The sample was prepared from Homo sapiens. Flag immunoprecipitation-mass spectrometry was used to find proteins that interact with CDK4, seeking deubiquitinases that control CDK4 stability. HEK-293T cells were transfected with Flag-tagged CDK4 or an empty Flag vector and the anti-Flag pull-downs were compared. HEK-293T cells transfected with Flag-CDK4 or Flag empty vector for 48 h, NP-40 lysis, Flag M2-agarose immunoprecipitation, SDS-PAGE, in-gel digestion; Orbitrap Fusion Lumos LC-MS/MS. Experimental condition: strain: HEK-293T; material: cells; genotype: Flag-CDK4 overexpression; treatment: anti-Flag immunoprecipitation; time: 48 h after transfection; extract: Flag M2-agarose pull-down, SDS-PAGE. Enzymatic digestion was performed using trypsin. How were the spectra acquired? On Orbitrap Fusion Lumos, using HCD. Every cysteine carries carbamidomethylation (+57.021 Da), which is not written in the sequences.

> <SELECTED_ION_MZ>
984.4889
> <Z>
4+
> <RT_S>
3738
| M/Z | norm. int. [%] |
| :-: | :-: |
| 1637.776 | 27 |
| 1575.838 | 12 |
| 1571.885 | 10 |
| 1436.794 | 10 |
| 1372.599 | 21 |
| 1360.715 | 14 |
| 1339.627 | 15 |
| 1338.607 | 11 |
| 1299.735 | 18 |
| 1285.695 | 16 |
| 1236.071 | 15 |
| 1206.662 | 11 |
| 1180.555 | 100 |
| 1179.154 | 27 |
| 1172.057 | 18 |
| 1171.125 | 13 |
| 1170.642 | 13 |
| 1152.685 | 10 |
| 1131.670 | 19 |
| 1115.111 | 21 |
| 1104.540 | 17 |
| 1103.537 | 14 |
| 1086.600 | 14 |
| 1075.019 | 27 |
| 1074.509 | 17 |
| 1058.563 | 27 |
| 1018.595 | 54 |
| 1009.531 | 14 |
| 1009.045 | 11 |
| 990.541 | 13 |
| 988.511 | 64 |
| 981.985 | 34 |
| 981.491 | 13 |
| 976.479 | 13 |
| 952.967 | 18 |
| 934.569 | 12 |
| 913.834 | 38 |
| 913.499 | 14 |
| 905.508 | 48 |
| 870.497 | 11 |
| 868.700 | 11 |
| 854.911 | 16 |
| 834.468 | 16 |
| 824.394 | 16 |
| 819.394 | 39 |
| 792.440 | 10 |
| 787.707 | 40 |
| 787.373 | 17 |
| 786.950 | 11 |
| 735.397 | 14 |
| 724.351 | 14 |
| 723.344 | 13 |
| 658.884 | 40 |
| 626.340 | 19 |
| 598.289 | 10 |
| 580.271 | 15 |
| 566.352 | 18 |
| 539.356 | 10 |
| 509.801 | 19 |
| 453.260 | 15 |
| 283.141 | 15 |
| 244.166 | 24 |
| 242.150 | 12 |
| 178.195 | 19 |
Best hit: LPQPEAVVALLQGMQPDGEGPVAPGGWHN[+0.9840]GPHAPWAPR (0.90)
Modified residues: deamidation on N29
Molecular formula: C178H264N50O50S
Theoretical neutral mass: 3933.9373 Da
Precursor mass error: -2.7 ppm
Backbone bonds with an ion: 15 of 37
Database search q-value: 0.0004
Protein match: Protein scribble homolog (SCRIB, Q14160)
Position in protein: 619-656
Taxon: Homo sapiens
Measured neutral mass: 3933.926 Da
Order taken from the database: L1-V7, G13-Q15, P16-D17, G18-E19, P21-V22, P24-H28, G30-A33, P34-R38
Peak labels:
internal-LQ	242.150
internal-APGG	283.141
y5	626.340
b7	735.397
y23+++	787.373
y23+++ M+1	787.707
y15++	819.394
b8	834.468
y16++	854.911
b9	905.508
y18++	952.967
y19++	981.491
y9	988.511
b10	1018.595
y21++	1074.509
y21++ M+1	1075.019
y10	1103.537
y10 M+1	1104.540
b11	1131.670
y23-NH3++	1172.057
y23++	1180.555
y24-NH3++	1236.071
b13-NH3	1299.735
y26++	1338.607
b15	1575.838
y15	1637.776